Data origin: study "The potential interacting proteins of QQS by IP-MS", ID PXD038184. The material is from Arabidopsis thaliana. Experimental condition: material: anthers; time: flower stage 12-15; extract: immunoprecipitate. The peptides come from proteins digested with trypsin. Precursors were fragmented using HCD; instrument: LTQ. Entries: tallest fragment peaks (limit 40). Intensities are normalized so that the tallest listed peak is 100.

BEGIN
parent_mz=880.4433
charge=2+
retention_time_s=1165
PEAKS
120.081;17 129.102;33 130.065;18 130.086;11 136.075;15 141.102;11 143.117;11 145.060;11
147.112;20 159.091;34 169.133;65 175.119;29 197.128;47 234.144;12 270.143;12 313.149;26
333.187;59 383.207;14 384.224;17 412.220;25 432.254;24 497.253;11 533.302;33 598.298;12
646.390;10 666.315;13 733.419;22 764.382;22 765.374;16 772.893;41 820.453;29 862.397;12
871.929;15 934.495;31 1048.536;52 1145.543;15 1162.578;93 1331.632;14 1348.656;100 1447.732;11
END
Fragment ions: 1348.656 [y12]; 1162.578 [y11]; 169.133 [PV-28 internal]; 333.187 [y3]; 1048.536 [y10]; 197.128 [PV internal]; 772.893 [y14^2]; 159.091 [immonium W]; 533.302 [y5]; 934.495 [y9]; 175.119 [y1]; 820.453 [y8]; 313.149 [b4]; 412.220 [b5]; 432.254 [y4]; 764.382 [y14-17^2]; 733.419 [y7]; 384.224 [a5]; 871.929 [p-17^2]; 1145.543 [y11-17]; 383.207 [PVW internal]; 1331.632 [y12-17]; 666.315 [y12-17^2]; 598.298 [b6]; 1447.732 [y13]; 497.253 [PVWN internal]; 145.060 [b2]; 646.390 [y6]
Proposed peptide: SGAPVWNNNSSLTVGTR
ID confidence: 99%
Other possibilities: nothing close
Mods: none
Theoretical neutral mass: 1758.8649 Da
Error: +4.1 ppm
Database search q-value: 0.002
Residues the ladder does not order: S1-G2, G15-T16